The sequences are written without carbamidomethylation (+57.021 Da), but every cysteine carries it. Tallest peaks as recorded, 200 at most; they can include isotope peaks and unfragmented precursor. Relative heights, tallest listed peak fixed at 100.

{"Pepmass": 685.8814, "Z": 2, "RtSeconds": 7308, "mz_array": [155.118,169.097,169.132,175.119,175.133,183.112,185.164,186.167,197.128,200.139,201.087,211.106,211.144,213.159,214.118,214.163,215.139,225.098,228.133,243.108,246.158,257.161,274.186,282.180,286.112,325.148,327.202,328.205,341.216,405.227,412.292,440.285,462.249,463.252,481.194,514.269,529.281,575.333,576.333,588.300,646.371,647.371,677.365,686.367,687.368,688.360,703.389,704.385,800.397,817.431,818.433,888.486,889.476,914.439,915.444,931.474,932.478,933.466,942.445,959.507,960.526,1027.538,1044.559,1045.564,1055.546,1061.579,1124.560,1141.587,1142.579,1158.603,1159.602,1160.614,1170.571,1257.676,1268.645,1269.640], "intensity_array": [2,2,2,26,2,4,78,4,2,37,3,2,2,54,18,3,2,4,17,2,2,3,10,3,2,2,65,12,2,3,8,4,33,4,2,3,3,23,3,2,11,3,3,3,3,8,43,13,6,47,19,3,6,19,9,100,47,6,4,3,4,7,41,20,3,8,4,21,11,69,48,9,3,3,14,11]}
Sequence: IVNLNNGALGMVR
Confidence: near certain, 99%
Other contenders: none close
Elemental formula: C58H103N19O17S; Theoretical neutral mass: 1369.7500 Da; Matched intensity: 86%; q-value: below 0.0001; Organism: Pseudomonas aeruginosa; Stretches of unproven order: none
Fragment assignments: y9 931.474 | a2 185.164 | y11 1158.603 | b3 327.202 | b2 213.159 | y11 M+1 1159.602 | y9 M+1 932.478 | y8 817.431 | y7 703.389 | y10 1044.559 | internal NL-CO 200.139 | y4 462.249 | y1 175.119 | y5 575.333 | y11-NH3 1141.587 | y10 M+1 1045.564 | y8 M+1 818.433 | y9-NH3 914.439 | internal VN 214.118 | internal NL 228.133 | b3 M+1 328.205 | y6 646.371 | y2 274.186 | y11 M+2 1160.614 | y9-NH3 M+1 915.444 | a4 412.292 | y10-NH3 1027.538 | y8-NH3 800.397 | a2 M+1 186.167 | y4 M+1 463.252 | b4 440.285 | y5 M+1 576.333 | y10-NH3++ 514.269 | y12 1257.676 | y2-NH3 257.161 | y3 405.227 | y6 M+1 647.371 | b2 M+1 214.163 | precursor-NH3++ 677.365 | internal NNG 286.112 | internal NGA 243.108

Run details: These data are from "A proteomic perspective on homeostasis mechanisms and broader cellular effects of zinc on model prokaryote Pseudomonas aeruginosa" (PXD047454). The specimen is from Pseudomonas aeruginosa PAO1. The sample: material: cells; medium: M9 minimal medium; time: 16 h (mid-log phase). Proteins were proteolysed with trypsin. Source instrument: Q Exactive.